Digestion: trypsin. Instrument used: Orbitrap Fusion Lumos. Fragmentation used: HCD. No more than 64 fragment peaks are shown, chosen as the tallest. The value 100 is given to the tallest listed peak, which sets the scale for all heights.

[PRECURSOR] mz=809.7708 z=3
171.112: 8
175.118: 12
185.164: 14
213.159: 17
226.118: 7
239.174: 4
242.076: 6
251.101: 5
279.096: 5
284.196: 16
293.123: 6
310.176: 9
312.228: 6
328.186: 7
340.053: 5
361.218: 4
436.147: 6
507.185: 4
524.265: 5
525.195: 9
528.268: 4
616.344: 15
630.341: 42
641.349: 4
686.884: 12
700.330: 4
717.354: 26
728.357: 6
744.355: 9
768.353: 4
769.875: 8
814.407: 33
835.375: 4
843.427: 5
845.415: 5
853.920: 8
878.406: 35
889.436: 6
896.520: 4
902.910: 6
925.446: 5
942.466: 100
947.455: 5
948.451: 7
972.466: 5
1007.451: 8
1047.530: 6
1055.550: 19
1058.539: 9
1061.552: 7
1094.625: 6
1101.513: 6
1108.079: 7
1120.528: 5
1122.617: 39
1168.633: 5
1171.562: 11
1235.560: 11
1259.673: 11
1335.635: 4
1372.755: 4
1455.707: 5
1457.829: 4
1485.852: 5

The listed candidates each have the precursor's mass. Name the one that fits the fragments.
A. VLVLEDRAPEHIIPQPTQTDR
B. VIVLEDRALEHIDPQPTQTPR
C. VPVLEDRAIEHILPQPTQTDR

A. In terms of matched b and y ions, the counts are 17 for A, 6 for B and 13 for C.

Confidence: almost certain, 99%
Peaks accounted for:
y8	942.47
b11(2+)	630.34
b10	1122.62
y6	717.35
y9	1055.55
b2	213.16
a2	185.16
b12(2+)	686.88
y1	175.12
b11	1259.67
y18(2+)	1058.54
y19(2+)	1108.08
int. PQ	226.12
b3	312.23
a10	1094.63
y10	1168.63
y7	845.42
y8-NH3	925.45
b13	1485.85
b8	896.52
y6-NH3	700.33
b12	1372.76
Apparently also in the isolation window: AVLVDLEPGTM[+15.9949]DSVR/2 at m/z 809.41, with b2 171.11, b3 284.20, y3 361.22, y8 878.41, y9 1007.45, y10 1120.53, y11 1235.56